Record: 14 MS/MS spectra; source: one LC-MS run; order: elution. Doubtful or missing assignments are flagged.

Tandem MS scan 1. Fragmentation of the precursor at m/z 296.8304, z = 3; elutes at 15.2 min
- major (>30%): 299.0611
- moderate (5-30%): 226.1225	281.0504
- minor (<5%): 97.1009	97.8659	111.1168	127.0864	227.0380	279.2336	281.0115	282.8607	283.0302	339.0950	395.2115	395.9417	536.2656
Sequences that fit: no confident match

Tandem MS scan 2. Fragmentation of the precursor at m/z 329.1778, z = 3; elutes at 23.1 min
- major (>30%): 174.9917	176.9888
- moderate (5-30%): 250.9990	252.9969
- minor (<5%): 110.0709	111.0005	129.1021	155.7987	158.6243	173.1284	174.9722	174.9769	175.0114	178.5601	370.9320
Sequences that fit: no reliable match

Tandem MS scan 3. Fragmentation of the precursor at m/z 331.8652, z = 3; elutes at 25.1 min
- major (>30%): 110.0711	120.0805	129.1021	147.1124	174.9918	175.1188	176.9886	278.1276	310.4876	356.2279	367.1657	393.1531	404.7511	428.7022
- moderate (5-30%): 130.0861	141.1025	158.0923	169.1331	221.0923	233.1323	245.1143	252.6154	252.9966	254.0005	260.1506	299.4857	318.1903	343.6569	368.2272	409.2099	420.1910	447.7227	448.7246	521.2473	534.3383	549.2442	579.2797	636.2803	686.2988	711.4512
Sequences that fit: {"NAPPTRLPK": "moderate"}
Ion assignments: [(129.1021, "y1-18"), (130.0861, "y1-17"), (147.1124, "y1"), (158.0923, "a2"), (356.2279, "y6(2+)"), (404.7511, "y7(2+)"), (711.4512, "y6")]

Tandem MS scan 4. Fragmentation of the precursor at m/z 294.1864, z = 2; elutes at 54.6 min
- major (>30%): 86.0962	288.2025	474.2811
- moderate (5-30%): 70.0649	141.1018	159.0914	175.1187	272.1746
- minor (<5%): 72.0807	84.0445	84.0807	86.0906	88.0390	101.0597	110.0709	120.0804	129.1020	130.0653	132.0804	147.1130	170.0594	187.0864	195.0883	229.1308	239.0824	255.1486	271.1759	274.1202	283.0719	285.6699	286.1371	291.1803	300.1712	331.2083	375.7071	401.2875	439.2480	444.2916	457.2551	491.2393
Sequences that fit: not identified

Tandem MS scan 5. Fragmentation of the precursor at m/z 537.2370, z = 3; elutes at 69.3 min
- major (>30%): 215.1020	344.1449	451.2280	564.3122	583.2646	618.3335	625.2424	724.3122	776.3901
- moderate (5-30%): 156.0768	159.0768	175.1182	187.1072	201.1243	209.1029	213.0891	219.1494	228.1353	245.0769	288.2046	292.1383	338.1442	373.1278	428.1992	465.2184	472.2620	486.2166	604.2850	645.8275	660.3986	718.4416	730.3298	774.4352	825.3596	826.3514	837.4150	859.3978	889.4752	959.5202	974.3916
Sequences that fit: unassigned

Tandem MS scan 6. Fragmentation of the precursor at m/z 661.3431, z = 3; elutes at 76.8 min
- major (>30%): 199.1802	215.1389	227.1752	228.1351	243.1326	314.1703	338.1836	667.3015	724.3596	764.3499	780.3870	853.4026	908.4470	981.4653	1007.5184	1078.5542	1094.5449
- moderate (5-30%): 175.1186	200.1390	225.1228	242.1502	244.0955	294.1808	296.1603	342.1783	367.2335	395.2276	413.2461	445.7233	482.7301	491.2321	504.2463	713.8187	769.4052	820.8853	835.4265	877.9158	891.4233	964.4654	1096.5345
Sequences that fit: no confident match
A peptide near this m/z would explain some peaks: ELAVQIYEEAR, charge 2, m/z 660.84; its peaks: y1 175.1186, b2 243.1326, b3 314.1703, y5 667.3015, y6 780.3870, y7 908.4470, y8 1007.5184, y9 1078.5542

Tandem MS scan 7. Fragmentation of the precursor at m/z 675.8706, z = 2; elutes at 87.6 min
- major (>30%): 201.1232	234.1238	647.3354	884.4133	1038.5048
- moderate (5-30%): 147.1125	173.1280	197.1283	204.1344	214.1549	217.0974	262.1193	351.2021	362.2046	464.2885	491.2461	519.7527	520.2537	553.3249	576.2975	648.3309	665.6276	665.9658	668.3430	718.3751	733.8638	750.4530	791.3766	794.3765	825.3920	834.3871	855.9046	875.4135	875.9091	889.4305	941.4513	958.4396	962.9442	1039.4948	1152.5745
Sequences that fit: unknown

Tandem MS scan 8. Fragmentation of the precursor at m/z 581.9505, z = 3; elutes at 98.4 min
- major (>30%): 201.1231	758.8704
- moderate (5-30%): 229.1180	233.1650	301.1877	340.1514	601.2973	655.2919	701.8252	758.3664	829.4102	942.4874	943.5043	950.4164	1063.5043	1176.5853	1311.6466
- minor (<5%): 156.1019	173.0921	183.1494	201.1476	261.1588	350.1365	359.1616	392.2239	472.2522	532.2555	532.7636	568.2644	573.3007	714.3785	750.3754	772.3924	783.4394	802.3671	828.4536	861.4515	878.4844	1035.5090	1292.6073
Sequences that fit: no reliable match

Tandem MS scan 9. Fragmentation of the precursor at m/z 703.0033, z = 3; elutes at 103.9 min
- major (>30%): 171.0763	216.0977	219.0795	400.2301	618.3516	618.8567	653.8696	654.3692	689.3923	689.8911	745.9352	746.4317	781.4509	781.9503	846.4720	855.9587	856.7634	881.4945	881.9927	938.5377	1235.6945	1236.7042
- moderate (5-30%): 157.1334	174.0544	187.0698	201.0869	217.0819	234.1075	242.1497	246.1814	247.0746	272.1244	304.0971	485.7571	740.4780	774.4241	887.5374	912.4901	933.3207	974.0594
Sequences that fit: no confident match

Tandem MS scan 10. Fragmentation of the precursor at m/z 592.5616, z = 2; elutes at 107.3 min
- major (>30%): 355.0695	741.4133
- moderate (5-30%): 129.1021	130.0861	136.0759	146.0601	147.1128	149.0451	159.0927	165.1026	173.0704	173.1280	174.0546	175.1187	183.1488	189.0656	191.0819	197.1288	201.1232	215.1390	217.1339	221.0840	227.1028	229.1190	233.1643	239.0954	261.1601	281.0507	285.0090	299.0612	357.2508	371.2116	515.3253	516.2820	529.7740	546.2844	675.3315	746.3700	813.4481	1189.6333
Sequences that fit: no reliable match

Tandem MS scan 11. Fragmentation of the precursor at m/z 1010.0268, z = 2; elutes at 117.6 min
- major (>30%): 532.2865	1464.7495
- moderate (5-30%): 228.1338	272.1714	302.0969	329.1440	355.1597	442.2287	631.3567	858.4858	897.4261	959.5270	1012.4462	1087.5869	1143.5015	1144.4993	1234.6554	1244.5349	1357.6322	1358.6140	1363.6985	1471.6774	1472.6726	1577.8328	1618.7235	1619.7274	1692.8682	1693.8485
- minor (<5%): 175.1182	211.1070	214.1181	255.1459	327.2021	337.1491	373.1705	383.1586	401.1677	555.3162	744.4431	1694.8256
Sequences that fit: none found
A peptide near this m/z would explain some peaks: EDGVFNITMDNTC[Carbamidomethyl]SLFR, charge 2, m/z 1009.95; its peaks: y1 175.1182, b3 302.0969, b4 401.1677, y7 897.4261, y8 1012.4462, y10 1244.5349, y11 1357.6322

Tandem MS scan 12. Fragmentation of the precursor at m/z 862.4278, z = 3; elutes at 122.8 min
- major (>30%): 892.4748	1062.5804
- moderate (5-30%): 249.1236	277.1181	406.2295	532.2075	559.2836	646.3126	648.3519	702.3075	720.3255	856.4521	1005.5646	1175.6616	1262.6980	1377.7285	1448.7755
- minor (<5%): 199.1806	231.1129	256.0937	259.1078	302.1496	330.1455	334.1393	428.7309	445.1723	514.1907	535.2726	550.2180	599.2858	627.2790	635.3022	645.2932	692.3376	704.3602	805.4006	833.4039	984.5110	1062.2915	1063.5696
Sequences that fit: {"LLPASFPC[Carbamidomethyl]IFGPGEDQPLSPEASR": "weak"}
Ion assignments: [(199.1806, "a2"), (428.7309, "y8(2+)"), (559.2836, "y5"), (646.3126, "y6"), (856.4521, "y8"), (984.5110, "y9")]
Looks chimeric with: EFADSLGIPFLETSAK, charge 2, m/z 862.94; its peaks: b2 277.1181, y4 406.2295, y5 535.2726, b5 550.2180, y6 648.3519, b8 833.4039, y8 892.4748, y9 1005.5646, y10 1062.5804, y11 1175.6616, y12 1262.6980, y13 1377.7285

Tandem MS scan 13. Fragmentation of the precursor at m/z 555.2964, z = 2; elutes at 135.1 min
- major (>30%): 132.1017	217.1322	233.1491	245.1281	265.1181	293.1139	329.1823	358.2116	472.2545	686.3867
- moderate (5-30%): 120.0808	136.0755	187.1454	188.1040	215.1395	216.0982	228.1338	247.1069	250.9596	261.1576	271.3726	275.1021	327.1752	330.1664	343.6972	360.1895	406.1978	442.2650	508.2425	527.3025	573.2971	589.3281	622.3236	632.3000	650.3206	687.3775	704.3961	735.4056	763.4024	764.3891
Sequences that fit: unknown

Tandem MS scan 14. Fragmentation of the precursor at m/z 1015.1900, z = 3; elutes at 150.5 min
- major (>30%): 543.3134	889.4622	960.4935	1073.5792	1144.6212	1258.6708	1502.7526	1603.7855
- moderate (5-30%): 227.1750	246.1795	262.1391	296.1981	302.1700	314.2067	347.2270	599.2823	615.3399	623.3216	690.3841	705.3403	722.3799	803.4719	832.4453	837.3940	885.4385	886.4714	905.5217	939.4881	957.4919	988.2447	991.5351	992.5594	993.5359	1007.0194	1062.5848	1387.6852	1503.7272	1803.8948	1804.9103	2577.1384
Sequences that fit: {"FTQVFVDPLTVVDMEFIASTLFPAIDK": "strong"}
Ion assignments: [(262.1391, "y2"), (543.3134, "y5"), (623.3216, "b5"), (690.3841, "y6"), (722.3799, "b6"), (803.4719, "y7"), (939.4881, "y17-18(2+)"), (991.5351, "y9"), (1062.5848, "y10")]
Looks chimeric with: LISLTDENALAGNEELTVK, charge 2, m/z 1015.53; its peaks: b2 227.1750, y2 246.1795, b3 314.2067, y3 347.2270, y7 832.4453, y8 889.4622, b9 957.4919, y9 960.4935, y10 1073.5792, y11 1144.6212, y12 1258.6708, y15 1603.7855, y17 1803.8948

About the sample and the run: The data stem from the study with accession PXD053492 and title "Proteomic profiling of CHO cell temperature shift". The specimen is from Cricetulus griseus. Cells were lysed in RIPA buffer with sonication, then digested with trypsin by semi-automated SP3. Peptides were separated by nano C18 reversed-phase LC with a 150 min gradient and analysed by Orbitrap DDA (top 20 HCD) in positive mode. Conditions of this sample: strain: CHO-K1 (monoclonal antibody producing); material: cells; medium: SFM-II; treatment: 37 °C (no shift). The proteins were cleaved with trypsin. MS instrument: Orbitrap Eclipse | fragmentation: HCD.